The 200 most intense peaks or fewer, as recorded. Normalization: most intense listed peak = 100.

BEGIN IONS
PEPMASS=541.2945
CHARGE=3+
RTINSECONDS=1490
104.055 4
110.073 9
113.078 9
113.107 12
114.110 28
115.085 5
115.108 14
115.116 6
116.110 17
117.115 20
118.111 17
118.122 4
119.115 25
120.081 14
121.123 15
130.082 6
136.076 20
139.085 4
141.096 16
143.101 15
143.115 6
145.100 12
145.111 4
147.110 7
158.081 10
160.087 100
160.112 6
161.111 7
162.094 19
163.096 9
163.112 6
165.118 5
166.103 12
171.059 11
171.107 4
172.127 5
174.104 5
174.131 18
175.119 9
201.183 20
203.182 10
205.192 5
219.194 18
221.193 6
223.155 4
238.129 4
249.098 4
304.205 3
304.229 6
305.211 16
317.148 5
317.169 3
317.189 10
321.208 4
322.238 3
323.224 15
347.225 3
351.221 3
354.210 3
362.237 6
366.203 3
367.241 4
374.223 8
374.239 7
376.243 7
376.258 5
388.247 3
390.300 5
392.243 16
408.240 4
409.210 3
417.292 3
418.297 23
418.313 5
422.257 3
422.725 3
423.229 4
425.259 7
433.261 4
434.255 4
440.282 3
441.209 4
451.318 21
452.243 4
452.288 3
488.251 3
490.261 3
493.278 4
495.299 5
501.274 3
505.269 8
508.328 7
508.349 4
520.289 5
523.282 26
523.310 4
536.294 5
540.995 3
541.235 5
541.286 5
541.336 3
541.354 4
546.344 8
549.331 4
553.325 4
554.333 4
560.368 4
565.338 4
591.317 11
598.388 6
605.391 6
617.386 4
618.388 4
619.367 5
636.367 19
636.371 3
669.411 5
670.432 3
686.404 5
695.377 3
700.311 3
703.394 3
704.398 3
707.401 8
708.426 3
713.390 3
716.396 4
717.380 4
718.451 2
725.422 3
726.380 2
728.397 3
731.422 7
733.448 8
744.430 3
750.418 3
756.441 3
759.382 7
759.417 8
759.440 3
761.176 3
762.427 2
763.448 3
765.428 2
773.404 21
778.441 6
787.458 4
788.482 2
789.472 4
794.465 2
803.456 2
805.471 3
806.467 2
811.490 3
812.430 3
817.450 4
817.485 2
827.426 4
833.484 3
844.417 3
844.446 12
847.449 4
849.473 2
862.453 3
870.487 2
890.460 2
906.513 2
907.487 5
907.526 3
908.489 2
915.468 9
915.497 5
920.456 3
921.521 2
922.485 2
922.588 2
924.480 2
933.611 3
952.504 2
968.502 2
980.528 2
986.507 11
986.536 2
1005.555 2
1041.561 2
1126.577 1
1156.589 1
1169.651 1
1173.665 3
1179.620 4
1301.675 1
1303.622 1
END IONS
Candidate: [+304.2054]-SMIAAAGYQHIR (prob. 0.99)
Mods: an iTRAQ 8-plex tag on the N-terminus
Formula: C64[13C]7H116N21[15N]O19S
Cleavages seen: 10 of 11
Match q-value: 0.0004
Protein match: Target of rapamycin complex subunit LST8 (Mlst8, Q9DCJ1)
Order taken from the database: H10-I11
Peak assignments:
104.055 → M immonium
110.073 → H immonium
113.107 → reporter
114.110 → reporter
115.108 → reporter
115.116 → reporter
116.110 → reporter
117.115 → reporter
118.111 → reporter
118.122 → reporter
119.115 → reporter
121.123 → reporter
136.076 → Y immonium
175.119 → y1
305.211 → intact tag
392.243 → b1
408.240 → y3-NH3
422.725 → y7^2
425.259 → y3
495.299 → a2
505.269 → b2-H2O
523.282 → b2
536.294 → y4-NH3
553.325 → y4
636.367 → b3
707.401 → b4
716.396 → y5
773.404 → y6
778.441 → b5
827.426 → y7-NH3
844.446 → y7
849.473 → b6
906.513 → b7
915.468 → y8
986.507 → y9
1179.620 → b9-H2O

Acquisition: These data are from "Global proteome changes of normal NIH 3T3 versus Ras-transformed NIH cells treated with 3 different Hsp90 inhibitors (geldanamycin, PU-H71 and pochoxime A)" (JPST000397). Material from Mus musculus was analysed. Recorded for this sample: material: cultured fibroblast cells; time: 24 h treatment; medium: DMEM with 10% fetal bovine serum; mixed in run: normal NIH-3T3 and Ras-transformed NIH-3T3 cells treated with vehicle (DMSO), geldanamycin, PU-H71 or pochoxime A. The protease here was trypsin. For these measurements the instrument was TripleTOF 5600.